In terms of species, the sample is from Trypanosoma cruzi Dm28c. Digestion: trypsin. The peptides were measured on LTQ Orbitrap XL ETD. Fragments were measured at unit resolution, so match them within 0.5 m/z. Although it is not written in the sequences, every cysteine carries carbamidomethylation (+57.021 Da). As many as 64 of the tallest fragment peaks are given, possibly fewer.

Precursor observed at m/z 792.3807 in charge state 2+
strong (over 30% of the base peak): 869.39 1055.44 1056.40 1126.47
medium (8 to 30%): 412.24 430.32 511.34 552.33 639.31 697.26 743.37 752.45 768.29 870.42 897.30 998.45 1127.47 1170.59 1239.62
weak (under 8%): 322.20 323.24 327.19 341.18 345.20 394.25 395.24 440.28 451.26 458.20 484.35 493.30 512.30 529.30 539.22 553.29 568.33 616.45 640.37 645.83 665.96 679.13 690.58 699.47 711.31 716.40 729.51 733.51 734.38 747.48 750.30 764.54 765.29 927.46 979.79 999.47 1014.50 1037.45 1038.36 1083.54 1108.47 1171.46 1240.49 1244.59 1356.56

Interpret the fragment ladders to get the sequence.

Charge 2+ and m/z 792.3807 put the neutral mass of the precursor at 1582.747 Da.

For the y series, read from the C-terminus and start from water plus a proton (19.018):
y2 322.20: +303.18 = tentatively F + R, or M(+15.99) + R, order unknown
y3 451.26: +129.06 = E
y4 552.33: +101.07 = T
y5 639.31: +86.98 = S
y6 768.29: +128.98 = E
y7 869.39: +101.10 = T
y8 998.45: +129.06 = E
y9 1055.44: +56.99 = G
y10 1126.47: +71.03 = A
y11 1239.62: +113.15 = L/I
From: last y ion; to: whole peptide (MH+); difference: 344.13 = unidentified residues

The b-ion series, read from the N-terminus, with a start of 1.007 (one proton):
b? 345.20: +344.19 = unidentified residues
b? 458.20: +113.00 = L/I
b? 529.30: +71.10 = A

From these steps alone: <gap 344.19>LAGETESTE<gap 303.18>. L = Leu or Ile.

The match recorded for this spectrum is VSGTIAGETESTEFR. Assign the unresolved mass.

344.19 Da is VSGT, whose residues add up to 344.170.
303.18 Da is FR, whose residues add up to 303.170.
Total: 1582.747 Da calculated, 1582.747 Da from the precursor.

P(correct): 0.99
Ion assignments: 322.20 (y2); 327.19 (b4-H2O); 345.20 (b4); 430.32 (a5); 440.28 (b5-H2O); 451.26 (y3); 458.20 (b5); 511.34 (b6-H2O); 529.30 (b6); 552.33 (y4); 553.29 (y4 isotope); 568.33 (b7-H2O); 639.31 (y5); 640.37 (y5 isotope); 697.26 (b8-H2O); 699.47 (y13++); 750.30 (y6-H2O); 768.29 (y6); 869.39 (y7); 870.42 (y7 isotope); 927.46 (b10-H2O); 998.45 (y8); 999.47 (y8 isotope); 1014.50 (b11-H2O); 1037.45 (y9-H2O); 1055.44 (y9); 1056.40 (y9 isotope); 1108.47 (y10-H2O); 1126.47 (y10); 1127.47 (y10 isotope); 1239.62 (y11); 1240.49 (y11 isotope); 1244.59 (b13-H2O)